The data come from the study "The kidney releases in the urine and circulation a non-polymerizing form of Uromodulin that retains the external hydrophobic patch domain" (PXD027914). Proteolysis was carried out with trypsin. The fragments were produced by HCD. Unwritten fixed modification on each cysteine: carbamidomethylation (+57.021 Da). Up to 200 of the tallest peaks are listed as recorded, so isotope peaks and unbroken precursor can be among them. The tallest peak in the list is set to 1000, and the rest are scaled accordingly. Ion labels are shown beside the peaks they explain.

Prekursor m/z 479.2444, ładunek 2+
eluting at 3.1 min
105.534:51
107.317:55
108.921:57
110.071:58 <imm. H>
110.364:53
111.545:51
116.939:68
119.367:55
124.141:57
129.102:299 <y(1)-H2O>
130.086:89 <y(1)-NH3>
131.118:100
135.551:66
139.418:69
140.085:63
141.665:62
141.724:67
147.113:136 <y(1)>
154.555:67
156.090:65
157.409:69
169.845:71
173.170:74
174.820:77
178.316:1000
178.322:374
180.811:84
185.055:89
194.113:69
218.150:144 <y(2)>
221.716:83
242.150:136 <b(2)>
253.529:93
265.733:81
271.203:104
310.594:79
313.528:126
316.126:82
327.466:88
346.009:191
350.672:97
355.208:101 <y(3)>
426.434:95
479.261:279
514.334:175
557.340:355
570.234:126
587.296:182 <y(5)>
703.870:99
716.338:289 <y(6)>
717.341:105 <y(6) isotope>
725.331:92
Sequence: LQEMTHAK
Conf.: confident, 99%
Modifications: none | Elemental formula: C40H68N12O13S | Share of listed intensity explained: 23% | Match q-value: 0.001 | Precursor neutral mass: 956.474 Da